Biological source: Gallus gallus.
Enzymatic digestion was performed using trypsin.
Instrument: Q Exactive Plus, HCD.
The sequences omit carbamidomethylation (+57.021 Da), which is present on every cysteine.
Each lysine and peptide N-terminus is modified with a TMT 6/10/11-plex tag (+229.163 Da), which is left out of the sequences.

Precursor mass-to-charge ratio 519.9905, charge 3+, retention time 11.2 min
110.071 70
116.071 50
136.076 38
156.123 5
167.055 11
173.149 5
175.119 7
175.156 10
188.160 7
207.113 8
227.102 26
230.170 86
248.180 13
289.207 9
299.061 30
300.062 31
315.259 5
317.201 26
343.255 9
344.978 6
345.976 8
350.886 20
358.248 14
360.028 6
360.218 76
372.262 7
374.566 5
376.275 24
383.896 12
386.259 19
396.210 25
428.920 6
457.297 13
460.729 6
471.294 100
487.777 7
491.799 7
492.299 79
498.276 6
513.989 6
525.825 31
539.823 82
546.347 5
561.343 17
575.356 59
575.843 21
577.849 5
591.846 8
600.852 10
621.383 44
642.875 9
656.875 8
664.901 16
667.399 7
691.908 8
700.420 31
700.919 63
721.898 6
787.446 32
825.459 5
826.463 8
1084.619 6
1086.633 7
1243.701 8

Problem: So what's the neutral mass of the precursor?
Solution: 1556.950 Da = 3 × (m/z − 1.00728).

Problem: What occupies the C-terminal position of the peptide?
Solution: Lysine, K.

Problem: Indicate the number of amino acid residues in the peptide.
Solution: It has 8 residues.

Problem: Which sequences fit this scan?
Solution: SPKPDAQK
How sure: 90%

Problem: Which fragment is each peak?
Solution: 376.275 = y1 | 787.446 = y5 | 621.383 = y7++ | 317.201 = b1 | 386.259 = b3++ | 492.299 = b5++ | 591.846 = b7++ | 289.207 = a1 | 513.989 = p-H2O+++ | 230.170 = cleaved tag